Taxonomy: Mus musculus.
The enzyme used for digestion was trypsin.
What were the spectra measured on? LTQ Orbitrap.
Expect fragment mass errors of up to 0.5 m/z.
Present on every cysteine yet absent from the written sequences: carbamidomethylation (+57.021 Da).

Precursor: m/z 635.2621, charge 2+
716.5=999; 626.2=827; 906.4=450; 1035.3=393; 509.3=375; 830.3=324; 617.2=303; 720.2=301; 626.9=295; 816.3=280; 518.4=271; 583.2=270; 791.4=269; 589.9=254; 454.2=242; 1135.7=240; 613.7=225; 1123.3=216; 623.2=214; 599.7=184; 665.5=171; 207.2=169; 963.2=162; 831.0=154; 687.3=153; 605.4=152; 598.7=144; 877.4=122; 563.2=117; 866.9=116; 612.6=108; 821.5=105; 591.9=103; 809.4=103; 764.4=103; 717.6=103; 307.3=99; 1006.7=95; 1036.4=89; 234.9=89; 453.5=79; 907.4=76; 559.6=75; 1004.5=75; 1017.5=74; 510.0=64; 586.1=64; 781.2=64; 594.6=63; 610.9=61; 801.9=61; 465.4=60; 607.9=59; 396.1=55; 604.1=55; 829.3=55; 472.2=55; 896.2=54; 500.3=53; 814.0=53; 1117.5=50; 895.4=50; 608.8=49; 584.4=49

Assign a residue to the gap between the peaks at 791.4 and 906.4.
It works out to 115.0, which fits aspartate (D) (residue mass 115.0).

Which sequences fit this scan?
SFEDAHEFCK - secure, 99%

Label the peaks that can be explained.
* 207.2 = a2
* 234.9 = b2
* 396.1 = y6++
* 454.2 = y3
* 509.3 = y8-H2O++
* 518.4 = y8++
* 583.2 = y4
* 591.9 = y9++
* 626.2 = parent-H2O++
* 687.3 = b6
* 720.2 = y5
* 791.4 = y6
* 816.3 = b7
* 906.4 = y7
* 907.4 = y7 M+1
* 963.2 = b8
* 1035.3 = y8
* 1036.4 = y8 M+1
* 1123.3 = b9

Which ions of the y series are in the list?
y3, y4, y5, y6, y7, y8 and y9.